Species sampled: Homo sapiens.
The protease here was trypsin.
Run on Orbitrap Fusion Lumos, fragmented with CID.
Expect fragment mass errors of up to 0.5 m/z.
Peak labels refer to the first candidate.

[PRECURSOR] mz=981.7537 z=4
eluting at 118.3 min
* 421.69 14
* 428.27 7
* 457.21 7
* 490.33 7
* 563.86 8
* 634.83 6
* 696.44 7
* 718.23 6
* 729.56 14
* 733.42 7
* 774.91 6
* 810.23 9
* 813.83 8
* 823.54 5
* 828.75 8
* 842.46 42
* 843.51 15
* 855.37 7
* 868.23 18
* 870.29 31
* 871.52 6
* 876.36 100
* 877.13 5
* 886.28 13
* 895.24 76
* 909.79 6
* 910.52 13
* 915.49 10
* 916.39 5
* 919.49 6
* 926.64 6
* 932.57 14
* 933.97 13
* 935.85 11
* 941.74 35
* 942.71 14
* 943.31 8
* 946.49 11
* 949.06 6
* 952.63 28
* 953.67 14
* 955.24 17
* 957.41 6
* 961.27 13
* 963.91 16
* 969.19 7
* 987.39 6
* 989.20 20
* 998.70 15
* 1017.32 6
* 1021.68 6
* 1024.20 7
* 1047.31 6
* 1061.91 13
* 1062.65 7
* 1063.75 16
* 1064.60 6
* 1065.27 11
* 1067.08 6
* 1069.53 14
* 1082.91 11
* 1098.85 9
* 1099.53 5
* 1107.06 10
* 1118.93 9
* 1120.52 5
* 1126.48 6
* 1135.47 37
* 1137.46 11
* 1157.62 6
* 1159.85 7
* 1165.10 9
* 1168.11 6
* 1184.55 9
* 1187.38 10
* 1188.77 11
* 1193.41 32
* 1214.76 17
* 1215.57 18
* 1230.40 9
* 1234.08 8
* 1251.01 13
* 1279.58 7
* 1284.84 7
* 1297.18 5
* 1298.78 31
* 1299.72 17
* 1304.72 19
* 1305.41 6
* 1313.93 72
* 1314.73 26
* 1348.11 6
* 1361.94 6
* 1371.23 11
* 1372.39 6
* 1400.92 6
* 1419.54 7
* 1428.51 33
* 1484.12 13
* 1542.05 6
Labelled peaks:
y9++	696.44
y17++	1063.75
y18++	1107.06
y19++	1135.47
y21++	1214.76
y21+++	810.23
y23++	1313.93
y23+++	876.36
y24++	1371.23
y26++	1428.51
y26+++	952.63
y28++	1542.05
b2	428.27
b5	729.56
b6	842.46
b7	941.74
b8	1069.53
b11	1298.78
b20++	1021.68
b21++	1065.27
b33+++	1251.01
y23-H2O++	1304.72
b6 iso1	843.51
b7 iso1	942.71
b11 iso1	1299.72
Best match: (+229.16)-VVPGFIVQGGDPTGTGSGGESIYGAPFK(+229.16)DEFHSR - 90%
Mods: a TMT 6/10/11-plex tag on the N-terminus and a TMT 6/10/11-plex tag on K28 | Precursor error: -1.0 ppm | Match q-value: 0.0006 | Protein: Spliceosome-associated protein CWC27 homolog (CWC27, Q6UX04) | Protein's organism: Homo sapiens | Precursor neutral mass: 3922.986 Da | Order taken from the database: V1-V2, P3-F5, P12-T13, G14-T15, G18-E20, I22-A25, P26-S33